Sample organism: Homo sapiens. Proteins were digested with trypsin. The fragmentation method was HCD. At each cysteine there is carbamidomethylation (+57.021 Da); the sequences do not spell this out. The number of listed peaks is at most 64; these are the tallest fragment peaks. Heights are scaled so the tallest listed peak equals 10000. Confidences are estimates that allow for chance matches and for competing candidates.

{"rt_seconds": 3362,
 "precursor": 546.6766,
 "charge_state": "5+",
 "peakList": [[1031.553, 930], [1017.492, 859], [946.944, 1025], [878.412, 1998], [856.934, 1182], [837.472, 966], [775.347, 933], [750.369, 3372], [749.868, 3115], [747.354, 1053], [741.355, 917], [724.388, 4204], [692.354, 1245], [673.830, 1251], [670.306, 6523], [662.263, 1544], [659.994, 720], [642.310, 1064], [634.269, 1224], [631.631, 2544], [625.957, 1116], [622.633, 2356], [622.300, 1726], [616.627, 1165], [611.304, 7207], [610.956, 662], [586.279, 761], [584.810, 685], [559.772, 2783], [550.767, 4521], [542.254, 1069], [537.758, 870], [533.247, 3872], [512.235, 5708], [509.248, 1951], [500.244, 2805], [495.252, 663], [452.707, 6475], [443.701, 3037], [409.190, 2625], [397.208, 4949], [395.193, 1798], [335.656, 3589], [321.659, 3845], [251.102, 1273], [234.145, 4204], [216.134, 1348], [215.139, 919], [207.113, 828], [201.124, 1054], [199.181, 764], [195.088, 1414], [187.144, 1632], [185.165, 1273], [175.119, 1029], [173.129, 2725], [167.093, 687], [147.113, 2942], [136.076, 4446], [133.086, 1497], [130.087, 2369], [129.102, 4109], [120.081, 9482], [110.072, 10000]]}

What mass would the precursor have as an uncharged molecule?
The expression (m/z − 1.00728) × 5 evaluates to 2728.347 Da.

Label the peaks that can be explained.
147.113 (y1 +K) | 234.145 (y2 +S) | 397.208 (y3 +Y) | 512.235 (y4 +D) | 611.304 (y5 +V) | 724.388 (y6 +L) | 837.472 (y7 +I) | 1031.553 (y9 +GH) | 584.810 (y10²⁺ +H) | 692.354 (y12²⁺ +TN) | 749.868 (y13²⁺ +N[+0.9840]) | 500.244 (y13³⁺) | 856.934 (y15²⁺ +TL) | 533.247 (b4) | 670.306 (b5 +H) | 335.656 (b5²⁺) | 409.190 (b6²⁺ +F) | 452.707 (b7²⁺ +S) | 1017.492 (b8 +L) | 509.248 (b8²⁺) | 559.772 (b9²⁺ +T) | 673.830 (b11²⁺ +LN[+0.9840]) | 878.412 (b15²⁺) | 946.944 (b16²⁺ +H) | 631.631 (b16³⁺) | 129.102 (y1-H2O) | 130.087 (y1-NH3) | 216.134 (y2-H2O) | 741.355 (y13-NH3²⁺) | 443.701 (b7-H2O²⁺) | 550.767 (b9-H2O²⁺) | 642.310 (a5) | 167.093 (internal-HG-CO) | 173.129 (internal-SL-CO) | 187.144 (internal-LT-CO) | 195.088 (internal-HG) | 201.124 (internal-SL) | 215.139 (internal-LT) | 251.102 (internal-YS) | 110.072 (H immonium) | 120.081 (F immonium) | 136.076 (Y immonium) | 750.369 (y13²⁺ 13C)

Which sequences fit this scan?
DRFNHFSLTLN[+0.9840]TNHGHILVDYSK - 98%